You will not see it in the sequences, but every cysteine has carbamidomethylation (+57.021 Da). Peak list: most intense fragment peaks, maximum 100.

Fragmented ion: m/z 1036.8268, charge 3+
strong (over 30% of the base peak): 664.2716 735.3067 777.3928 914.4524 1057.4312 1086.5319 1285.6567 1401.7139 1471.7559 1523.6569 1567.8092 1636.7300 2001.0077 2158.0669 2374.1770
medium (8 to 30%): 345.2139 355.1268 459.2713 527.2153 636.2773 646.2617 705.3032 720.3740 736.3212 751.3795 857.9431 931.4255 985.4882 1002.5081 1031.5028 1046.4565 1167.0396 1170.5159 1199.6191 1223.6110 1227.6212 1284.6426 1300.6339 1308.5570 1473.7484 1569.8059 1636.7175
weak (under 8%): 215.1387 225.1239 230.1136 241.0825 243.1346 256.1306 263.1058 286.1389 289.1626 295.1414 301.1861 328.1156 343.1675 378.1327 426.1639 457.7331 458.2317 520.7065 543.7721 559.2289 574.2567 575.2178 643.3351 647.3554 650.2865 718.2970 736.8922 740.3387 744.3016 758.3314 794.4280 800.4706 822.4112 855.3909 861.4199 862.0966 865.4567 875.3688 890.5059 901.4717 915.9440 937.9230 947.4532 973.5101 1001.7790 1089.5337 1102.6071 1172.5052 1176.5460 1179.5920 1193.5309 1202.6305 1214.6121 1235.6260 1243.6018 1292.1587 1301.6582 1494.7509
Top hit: (pyro)-QENATHAPVDFDTNIATTITAHGPGYIDR [almost certain]
PTMs: cyclisation to pyroglutamate on the N-terminus; Chemical formula: C135H202N38O47; Precursor error: +0.0 ppm; Intensity explained: 53%; Species: Enterobacter cloacae
Ions assigned: 720.3740 y6, 777.3928 y7, 914.4524 y8, 457.7331 y8^2+, 985.4882 y9, 1086.5319 y10, 543.7721 y10^2+, 1199.6191 y11, 1401.7139 y13, 736.8922 y14^2+, 1089.5337 y20^2+, 2374.1770 y22, 241.0825 b2, 355.1268 b3, 426.1639 b4, 527.2153 b5, 664.2716 b6, 735.3067 b7, 931.4255 b9, 1046.4565 b10, 1193.5309 b11, 1308.5570 b12, 705.3032 b13^2+, 1523.6569 b14, 1636.7300 b15, 1243.6018 b24^2+, 1567.8092 y15-H2O, 1214.6121 y23-NH3^2+, 646.2617 b6-H2O, 636.2773 a6, 215.1387 int TI, 263.1058 int DF, 378.1327 int DFD, 574.2567 int PVDFD

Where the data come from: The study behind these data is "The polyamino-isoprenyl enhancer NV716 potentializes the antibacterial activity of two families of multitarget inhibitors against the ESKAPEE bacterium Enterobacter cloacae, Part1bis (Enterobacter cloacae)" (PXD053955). Organism of origin: Enterobacter cloacae. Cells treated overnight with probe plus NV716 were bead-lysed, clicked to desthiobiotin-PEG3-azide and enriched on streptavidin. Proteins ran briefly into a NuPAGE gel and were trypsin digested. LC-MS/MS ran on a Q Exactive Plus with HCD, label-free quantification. The peptides come from proteins digested with trypsin. The instrument used was Q Exactive Plus. Peaks come from MaxQuant's processed lists, in which most multiply charged fragments are given as 1+.